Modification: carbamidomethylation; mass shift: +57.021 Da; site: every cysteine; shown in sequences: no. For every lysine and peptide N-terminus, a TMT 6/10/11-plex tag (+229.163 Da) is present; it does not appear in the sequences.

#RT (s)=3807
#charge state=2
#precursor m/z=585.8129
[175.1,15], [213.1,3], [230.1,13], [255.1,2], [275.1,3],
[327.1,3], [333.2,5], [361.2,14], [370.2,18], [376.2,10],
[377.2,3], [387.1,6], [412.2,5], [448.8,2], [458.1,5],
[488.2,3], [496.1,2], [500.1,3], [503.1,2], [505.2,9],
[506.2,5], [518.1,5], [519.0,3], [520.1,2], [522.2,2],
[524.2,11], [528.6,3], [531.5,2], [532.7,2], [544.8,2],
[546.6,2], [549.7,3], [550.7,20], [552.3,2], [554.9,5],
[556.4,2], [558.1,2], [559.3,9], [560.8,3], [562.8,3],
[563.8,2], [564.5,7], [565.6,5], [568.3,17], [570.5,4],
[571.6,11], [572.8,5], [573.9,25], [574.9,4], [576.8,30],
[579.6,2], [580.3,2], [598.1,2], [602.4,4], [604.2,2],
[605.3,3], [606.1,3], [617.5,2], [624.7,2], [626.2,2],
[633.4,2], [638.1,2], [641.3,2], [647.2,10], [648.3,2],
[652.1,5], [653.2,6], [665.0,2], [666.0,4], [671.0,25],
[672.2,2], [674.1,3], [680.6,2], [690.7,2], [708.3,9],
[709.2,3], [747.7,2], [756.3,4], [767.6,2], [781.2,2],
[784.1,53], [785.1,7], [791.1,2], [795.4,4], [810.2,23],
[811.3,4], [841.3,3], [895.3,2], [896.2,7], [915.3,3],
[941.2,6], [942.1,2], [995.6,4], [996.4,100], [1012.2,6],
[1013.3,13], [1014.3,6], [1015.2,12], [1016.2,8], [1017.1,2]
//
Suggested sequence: MYFLPDR [high, 95%]
Modified residues: only the fixed ones | Chemical formula: C52[13C]4H84N11[15N]O13S | Error: +0.5 ppm | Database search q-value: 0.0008 | From protein: Regulating synaptic membrane exocytosis protein 1 (Rims1, Q99NE5) | Protein positions: 619-625 | Measured neutral mass: 1169.611 Da
Fragment annotation: {"y1": 175.1, "y3": 387.1, "y4": 500.1, "y5": 647.2, "y6": 810.2, "b1": 361.2, "b2": 524.2, "b4": 784.1, "b6": 996.4, "y3-NH3": 370.2, "b3-H2O": 653.2, "a1": 333.2, "parent-H2O 2+": 576.8, "y5 isotope": 648.3, "b4 isotope": 785.1, "y6 isotope": 811.3}

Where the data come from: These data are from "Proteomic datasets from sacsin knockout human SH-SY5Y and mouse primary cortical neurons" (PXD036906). The sample originates from Mus musculus. Cleavage enzyme: trypsin. Fragmentation by CID. Low-resolution MS/MS; allow 0.5 m/z on fragment masses.